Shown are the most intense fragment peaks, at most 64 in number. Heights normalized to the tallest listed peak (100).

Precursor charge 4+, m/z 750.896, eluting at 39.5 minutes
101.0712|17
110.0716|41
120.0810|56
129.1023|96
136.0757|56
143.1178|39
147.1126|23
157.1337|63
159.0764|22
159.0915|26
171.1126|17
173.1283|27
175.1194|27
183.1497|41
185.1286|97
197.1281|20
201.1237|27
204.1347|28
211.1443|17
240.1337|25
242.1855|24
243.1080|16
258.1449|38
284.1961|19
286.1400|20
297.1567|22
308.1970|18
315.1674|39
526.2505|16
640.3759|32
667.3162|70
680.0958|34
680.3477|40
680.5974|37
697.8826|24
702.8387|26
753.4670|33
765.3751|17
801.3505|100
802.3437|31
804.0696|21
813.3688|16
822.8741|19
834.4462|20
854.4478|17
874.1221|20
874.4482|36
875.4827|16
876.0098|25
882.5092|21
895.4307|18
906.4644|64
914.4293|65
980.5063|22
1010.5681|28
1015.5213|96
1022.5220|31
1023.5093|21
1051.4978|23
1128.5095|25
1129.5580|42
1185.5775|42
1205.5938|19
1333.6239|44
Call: ALVPPISLATTFKQEAPGQHLGFD(+57.02)YSR
Match probability: 35%
Neutral mass: 2999.555 Da
Peak annotations:
ion	m/z
y6	801.3505
b2	185.1286
y11^2	667.3162
y7	914.4293
y24^3	906.4644
a2	157.1337
immonium F	120.0810
immonium Y	136.0757
y11	1333.6239
immonium H	110.0716
y24^4+i	680.3477
y24^4+2i	680.5974
y24^4	680.0958
y1	175.1194
y12^2	702.8387
y8	1051.4978
y21^3	804.0696
y23^3	874.1221
y21^2	1205.5938
b3	284.1961
y14-NH3^2	822.8741
y15^2	895.4307
internal PPI	308.1970
immonium Q	101.0712
y8^2	526.2505

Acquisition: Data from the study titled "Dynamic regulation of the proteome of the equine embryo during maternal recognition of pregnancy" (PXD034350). The biological material was derived from Equus caballus. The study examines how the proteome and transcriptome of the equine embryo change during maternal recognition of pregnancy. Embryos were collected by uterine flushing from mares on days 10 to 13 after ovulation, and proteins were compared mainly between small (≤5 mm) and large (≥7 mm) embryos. Recorded for this sample: material: embryo (conceptus). The peptides result from digestion with trypsin. Precursors were fragmented using HCD; instrument: Q Exactive HF.